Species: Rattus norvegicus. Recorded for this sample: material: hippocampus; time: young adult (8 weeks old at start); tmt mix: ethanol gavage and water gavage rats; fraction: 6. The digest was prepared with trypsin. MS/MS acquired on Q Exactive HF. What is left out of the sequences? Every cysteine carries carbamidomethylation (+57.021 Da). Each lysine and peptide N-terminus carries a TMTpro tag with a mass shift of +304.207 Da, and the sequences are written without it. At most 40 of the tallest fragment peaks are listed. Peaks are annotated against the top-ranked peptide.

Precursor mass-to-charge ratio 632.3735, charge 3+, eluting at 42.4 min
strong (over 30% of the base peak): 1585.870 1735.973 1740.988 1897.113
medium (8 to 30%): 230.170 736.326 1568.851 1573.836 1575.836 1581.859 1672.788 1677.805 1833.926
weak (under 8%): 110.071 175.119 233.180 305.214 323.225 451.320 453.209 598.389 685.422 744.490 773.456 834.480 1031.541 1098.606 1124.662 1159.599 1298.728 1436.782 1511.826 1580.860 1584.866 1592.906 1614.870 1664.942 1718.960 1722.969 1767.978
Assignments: y1 +K (451.320); y2 +F (598.389); y3 +S (685.422); cleaved tag (305.214)
Match: KQEESSFK
Probability: 90%
Molecular formula: C66[13C]21H142N14[15N]6O25
Mass error: +0.3 ppm
Share of listed intensity explained: 4%
Backbone bonds with an ion: 3 of 7
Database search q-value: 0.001
Order taken from the database: K1-S5